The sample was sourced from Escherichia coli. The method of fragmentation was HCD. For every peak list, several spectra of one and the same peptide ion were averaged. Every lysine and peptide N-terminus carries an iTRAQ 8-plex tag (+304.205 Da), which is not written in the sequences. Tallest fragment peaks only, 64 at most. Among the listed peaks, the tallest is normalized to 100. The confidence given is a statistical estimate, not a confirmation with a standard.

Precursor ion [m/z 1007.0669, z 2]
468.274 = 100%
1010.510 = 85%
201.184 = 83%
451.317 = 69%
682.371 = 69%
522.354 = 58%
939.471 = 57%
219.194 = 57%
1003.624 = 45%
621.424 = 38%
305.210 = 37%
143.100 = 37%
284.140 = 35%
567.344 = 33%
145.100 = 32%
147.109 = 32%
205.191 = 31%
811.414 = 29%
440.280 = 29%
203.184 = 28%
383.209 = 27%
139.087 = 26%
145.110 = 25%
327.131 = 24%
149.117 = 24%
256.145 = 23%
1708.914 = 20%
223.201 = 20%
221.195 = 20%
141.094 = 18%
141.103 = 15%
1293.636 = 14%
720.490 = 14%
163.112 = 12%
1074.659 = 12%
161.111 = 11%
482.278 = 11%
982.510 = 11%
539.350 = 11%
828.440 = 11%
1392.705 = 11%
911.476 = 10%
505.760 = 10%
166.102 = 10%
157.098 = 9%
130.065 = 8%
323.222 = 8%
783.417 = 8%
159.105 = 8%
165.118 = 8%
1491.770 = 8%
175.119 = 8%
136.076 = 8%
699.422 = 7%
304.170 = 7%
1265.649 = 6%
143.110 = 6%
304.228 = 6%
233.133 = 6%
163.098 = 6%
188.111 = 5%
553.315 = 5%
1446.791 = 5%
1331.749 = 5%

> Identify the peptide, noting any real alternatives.
YVDEQAPWVVAK
How sure: very strong, 99%
Lower-ranked matches: none found

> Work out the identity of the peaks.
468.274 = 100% b1
1010.510 = 85% b6
201.184 = 83% none
451.317 = 69% y1
682.371 = 69% b3
522.354 = 58% y2
939.471 = 57% b5
219.194 = 57% none
1003.624 = 45% y6
621.424 = 38% y3
305.210 = 37% intact tag
143.100 = 37% none
284.140 = 35% int(PW)
567.344 = 33% b2
145.100 = 32% none
147.109 = 32% none
205.191 = 31% none
811.414 = 29% b4
440.280 = 29% a1
203.184 = 28% none
383.209 = 27% int(PWV)
139.087 = 26% none
145.110 = 25% none
327.131 = 24% none
149.117 = 24% none
256.145 = 23% int(PW-CO)
1708.914 = 20% none
223.201 = 20% none
221.195 = 20% none
141.094 = 18% none
141.103 = 15% none
1293.636 = 14% b8
720.490 = 14% y4
163.112 = 12% none
1074.659 = 12% y7
161.111 = 11% none
482.278 = 11% int(PWVV)
982.510 = 11% a6
539.350 = 11% a2
828.440 = 11% none
1392.705 = 11% b9
911.476 = 10% a5
505.760 = 10% none
166.102 = 10% none
157.098 = 9% none
130.065 = 8% none
323.222 = 8% none
783.417 = 8% a4
159.105 = 8% none
165.118 = 8% none
1491.770 = 8% b10
175.119 = 8% none
136.076 = 8% Y immonium
699.422 = 7% none
304.170 = 7% none
1265.649 = 6% a8
143.110 = 6% none
304.228 = 6% none
233.133 = 6% none
163.098 = 6% none
188.111 = 5% none
553.315 = 5% int(PWVVA)
1446.791 = 5% y10
1331.749 = 5% y9

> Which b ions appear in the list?
b1, b2, b3, b4, b5, b6, b8, b9 and b10.

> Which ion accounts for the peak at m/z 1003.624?
It is y6 at m/z 1003.624: the last 6 residues (PWVVAK), charge 1+.

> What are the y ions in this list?
y1, y2, y3, y4, y6, y7, y9 and y10.